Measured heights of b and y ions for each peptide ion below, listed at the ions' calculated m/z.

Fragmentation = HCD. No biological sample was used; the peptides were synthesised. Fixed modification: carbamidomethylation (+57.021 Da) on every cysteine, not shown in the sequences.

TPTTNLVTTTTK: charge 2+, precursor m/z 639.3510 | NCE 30
1176.647 (5) [y11]
1079.594 (62) [y10]
978.547 (59) [y9]
877.499 (49) [y8]
828.446 (2) [b8]
763.456 (30) [y7]
727.398 (6) [b7]
650.372 (58) [y6]
628.330 (10) [b6]
588.827 (100) [y11 2+]
551.304 (49) [y5]
540.301 (2) [y10 2+]
515.246 (5) [b5]
489.777 (1) [y9 2+]
450.256 (16) [y4]
401.203 (6) [b4]
349.208 (12) [y3]
300.155 (10) [b3]
248.160 (15) [y2]
199.108 (45) [b2]
147.113 (10) [y1]

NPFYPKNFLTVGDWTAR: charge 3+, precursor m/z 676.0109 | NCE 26
1279.643 (2) [y11]
1222.625 (4) [b10]
1165.600 (2) [y10]
1121.578 (5) [b9]
1018.532 (6) [y9]
1008.494 (8) [b8]
956.491 (1) [y16 2+]
907.965 (9) [y15 2+]
905.448 (62) [y8]
861.425 (3) [b7]
834.431 (16) [y14 2+]
804.400 (38) [y7]
752.899 (28) [y13 2+]
747.382 (2) [b6]
705.331 (100) [y6]
704.373 (3) [y12 2+]
661.351 (1) [b11 2+]
648.310 (16) [y5]
611.816 (6) [b10 2+]
561.293 (5) [b9 2+]
533.283 (20) [y4]
522.235 (13) [b4]
504.751 (7) [b8 2+]
453.227 (3) [y8 2+]
402.704 (7) [y7 2+]
359.171 (19) [b3]
347.204 (5) [y3]
246.156 (2) [y2]
212.103 (11) [b2]
175.119 (4) [y1]

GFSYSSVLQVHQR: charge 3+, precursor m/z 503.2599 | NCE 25
1053.580 (4) [y9]
966.548 (3) [y8]
879.516 (2) [y7]
780.448 (12) [y6]
667.363 (10) [y5]
652.341 (100) [y11 2+]
608.825 (29) [y10 2+]
539.305 (7) [y4]
527.294 (48) [y9 2+]
483.778 (12) [y8 2+]
440.236 (9) [y3]
390.727 (4) [y6 2+]
334.185 (1) [y5 2+]
303.178 (4) [y2]
292.129 (7) [b3]
205.097 (18) [b2]
175.119 (2) [y1]

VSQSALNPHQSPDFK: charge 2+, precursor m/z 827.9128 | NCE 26
1361.644 (35) [b13]
1340.659 (28) [y12]
1253.627 (13) [y11]
1182.590 (28) [y10]
1149.565 (13) [b11]
1069.506 (53) [y9]
1062.533 (21) [b10]
955.463 (100) [y8]
934.474 (8) [b9]
858.410 (17) [y7]
778.379 (36) [y14 2+]
734.863 (20) [y13 2+]
721.352 (13) [y6]
700.362 (23) [b7]
670.833 (11) [y12 2+]
593.293 (41) [y5]
586.320 (15) [b6]
506.261 (22) [y4]
473.235 (15) [b5]
402.198 (10) [b4]
315.166 (10) [b3]
294.181 (48) [y2]
147.113 (10) [y1]

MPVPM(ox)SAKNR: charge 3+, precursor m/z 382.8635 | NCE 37
819.414 (14) [y7]
722.361 (27) [y6]
575.326 (100) [y5]
488.294 (17) [y4]
417.257 (18) [y3]
410.211 (76) [y7 2+]
361.684 (18) [y6 2+]
328.169 (4) [b3]
289.162 (13) [y2]
288.167 (6) [y5 2+]
229.101 (1) [b2]
175.119 (25) [y1]

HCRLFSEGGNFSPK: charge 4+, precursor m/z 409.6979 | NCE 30
1044.468 (7) [b9]
801.382 (2) [b6]
714.350 (11) [b5]
592.309 (8) [y5]
579.759 (34) [b10 2+]
567.282 (2) [b4]
522.738 (63) [b9 2+]
494.227 (56) [b8 2+]
478.266 (20) [y4]
465.716 (43) [b7 2+]
401.195 (47) [b6 2+]
357.679 (24) [b5 2+]
331.198 (49) [y3]
298.097 (3) [b2]
284.145 (3) [b4 2+]
244.166 (100) [y2]
239.637 (3) [y4 2+]
227.603 (3) [b3 2+]
147.113 (38) [y1]

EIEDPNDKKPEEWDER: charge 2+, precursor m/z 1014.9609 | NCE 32
1542.718 (15) [y12]
1216.596 (22) [y9]
1088.501 (31) [y8]
1069.516 (14) [b9]
960.406 (100) [y7]
893.898 (11) [y14 2+]
813.326 (5) [b7]
771.863 (95) [y12 2+]
734.310 (7) [y5]
608.801 (7) [y9 2+]
605.268 (12) [y4]
487.203 (6) [b4]
304.162 (71) [y2]
243.134 (6) [b2]
175.119 (11) [y1]

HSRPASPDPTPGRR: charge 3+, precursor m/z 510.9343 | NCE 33
848.401 (64) [b8]
683.395 (2) [y6]
586.342 (2) [y5]
485.294 (14) [y4]
473.230 (2) [b9 2+]
424.704 (8) [b8 2+]
381.199 (2) [b3]
342.201 (100) [y6 2+]
293.675 (1) [y5 2+]
243.151 (13) [y4 2+]
175.119 (6) [y1]

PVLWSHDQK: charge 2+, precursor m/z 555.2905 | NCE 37
1012.521 (16) [y8]
913.453 (58) [y7]
835.410 (6) [b7]
800.369 (43) [y6]
614.289 (57) [y5]
527.257 (28) [y4]
418.208 (4) [b7 2+]
390.198 (19) [y3]
310.213 (24) [b3]
275.171 (18) [y2]
197.128 (100) [b2]
147.113 (18) [y1]

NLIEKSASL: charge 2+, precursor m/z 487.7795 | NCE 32
860.509 (4) [y8]
843.457 (3) [b8]
756.425 (3) [b7]
747.425 (100) [y7]
685.388 (3) [b6]
634.341 (95) [y6]
505.298 (52) [y5]
470.261 (3) [b4]
430.758 (1) [y8 2+]
377.203 (5) [y4]
341.218 (26) [b3]
290.171 (1) [y3]
228.134 (71) [b2]
219.134 (27) [y2]
132.102 (27) [y1]

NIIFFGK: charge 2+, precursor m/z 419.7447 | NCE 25
724.439 (3) [y6]
611.355 (100) [y5]
498.271 (42) [y4]
362.723 (1) [y6 2+]
351.203 (29) [y3]
341.218 (3) [b3]
306.181 (3) [y5 2+]
228.134 (24) [b2]
204.134 (15) [y2]
147.113 (2) [y1]

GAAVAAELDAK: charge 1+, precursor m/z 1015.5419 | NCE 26
958.520 (2) [y10]
887.483 (22) [y9]
869.436 (54) [b10]
816.446 (21) [y8]
798.399 (88) [b9]
717.378 (70) [y7]
683.372 (71) [b8]
646.341 (69) [y6]
575.304 (64) [y5]
570.288 (100) [b7]
446.261 (91) [y4]
441.246 (52) [b6]
370.208 (46) [b5]
333.177 (27) [y3]
299.171 (29) [b4]
218.150 (19) [y2]
200.103 (12) [b3]
147.113 (3) [y1]

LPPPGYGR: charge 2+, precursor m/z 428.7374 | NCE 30
743.383 (5) [y7]
646.331 (100) [y6]
549.278 (36) [y5]
452.225 (5) [y4]
372.195 (37) [y7 2+]
323.669 (45) [y6 2+]
308.197 (2) [b3]
275.143 (12) [y5 2+]
211.144 (15) [b2]
175.119 (2) [y1]

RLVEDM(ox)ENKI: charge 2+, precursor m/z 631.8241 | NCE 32
1131.546 (9) [b9]
1003.451 (74) [b8]
889.408 (66) [b7]
760.366 (38) [b6]
650.318 (13) [y5]
613.330 (100) [b5]
498.303 (40) [b4]
380.687 (4) [b6 2+]
374.240 (16) [y3]
369.261 (32) [b3]
307.169 (3) [b5 2+]
270.192 (8) [b2]
260.197 (39) [y2]
132.102 (4) [y1]